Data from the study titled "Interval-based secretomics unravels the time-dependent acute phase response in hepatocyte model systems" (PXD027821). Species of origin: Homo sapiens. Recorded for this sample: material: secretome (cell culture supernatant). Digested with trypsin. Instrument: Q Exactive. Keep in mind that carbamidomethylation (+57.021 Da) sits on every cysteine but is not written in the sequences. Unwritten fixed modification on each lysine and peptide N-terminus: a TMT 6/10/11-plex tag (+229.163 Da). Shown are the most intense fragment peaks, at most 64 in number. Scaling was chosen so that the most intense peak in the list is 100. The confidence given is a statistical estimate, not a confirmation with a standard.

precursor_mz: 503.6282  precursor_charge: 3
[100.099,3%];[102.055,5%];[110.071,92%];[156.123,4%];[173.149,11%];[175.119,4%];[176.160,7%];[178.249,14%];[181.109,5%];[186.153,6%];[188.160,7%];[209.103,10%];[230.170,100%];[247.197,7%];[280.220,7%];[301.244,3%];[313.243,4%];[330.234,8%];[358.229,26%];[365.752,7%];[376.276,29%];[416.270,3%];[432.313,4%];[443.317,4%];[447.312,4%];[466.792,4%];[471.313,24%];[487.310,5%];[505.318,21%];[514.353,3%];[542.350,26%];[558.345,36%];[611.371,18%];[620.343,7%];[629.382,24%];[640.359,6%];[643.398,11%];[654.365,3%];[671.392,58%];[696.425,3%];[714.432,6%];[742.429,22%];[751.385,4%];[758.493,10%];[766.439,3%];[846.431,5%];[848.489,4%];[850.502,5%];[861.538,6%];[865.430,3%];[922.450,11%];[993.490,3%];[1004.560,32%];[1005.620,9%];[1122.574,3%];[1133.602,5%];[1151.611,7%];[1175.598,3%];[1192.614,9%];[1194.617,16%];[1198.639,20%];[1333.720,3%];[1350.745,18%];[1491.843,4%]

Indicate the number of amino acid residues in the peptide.
A total of 7 residues.

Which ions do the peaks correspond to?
{"y1 +K": 376.276, "y2 +E": 505.318, "y3 +D": 620.343, "y4 +M": 751.385, "y5 +N": 865.430, "y6 +G": 922.450, "b3 +KGN": 758.493, "b5 +MD": 1004.560, "b6 +E": 1133.602, "y2-H2O": 487.310, "immonium E": 102.055, "whole tag": 230.170}

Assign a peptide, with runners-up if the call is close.
KGNMDEK
Confidence in the match: firm, 99%
Other candidates: none